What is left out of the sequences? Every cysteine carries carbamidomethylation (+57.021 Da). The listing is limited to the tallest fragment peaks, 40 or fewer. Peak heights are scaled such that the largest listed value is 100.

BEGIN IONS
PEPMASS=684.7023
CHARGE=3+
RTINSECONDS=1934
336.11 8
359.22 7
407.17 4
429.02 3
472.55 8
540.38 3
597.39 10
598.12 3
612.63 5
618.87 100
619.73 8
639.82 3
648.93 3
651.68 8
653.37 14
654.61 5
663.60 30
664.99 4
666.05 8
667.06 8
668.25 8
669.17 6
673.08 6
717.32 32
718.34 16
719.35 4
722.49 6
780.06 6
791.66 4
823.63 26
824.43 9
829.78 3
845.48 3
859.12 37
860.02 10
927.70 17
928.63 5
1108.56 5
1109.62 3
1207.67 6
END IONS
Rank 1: VVHASDK[Acetyl]TVEVKPGM[Oxidation]K[Acetyl]AR (prob. 0.35)
Measured neutral mass: 2051.085 Da
Identified fragments: 717.32 (y6), 359.22 (y6(2+)), 845.48 (y7 +K), 722.49 (y12(2+)), 780.06 (y13(2+) +D), 823.63 (y14(2+) +S), 859.12 (y15(2+) +A), 927.70 (y16(2+) +H), 618.87 (y16(3+)), 651.68 (y17(3+) +V), 336.11 (b3 +VVH), 407.17 (b4 +A), 1108.56 (b10), 1207.67 (b11 +V), 668.25 (b12(2+) +K), 718.34 (y6 13C), 1109.62 (b10 13C)

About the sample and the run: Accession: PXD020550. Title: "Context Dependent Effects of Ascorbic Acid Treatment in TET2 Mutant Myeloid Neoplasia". The sample comes from Homo sapiens. Cleavage enzyme: trypsin. Instrument = LTQ Orbitrap Elite; fragmentation = CID. Fragment tolerance: 0.5 m/z.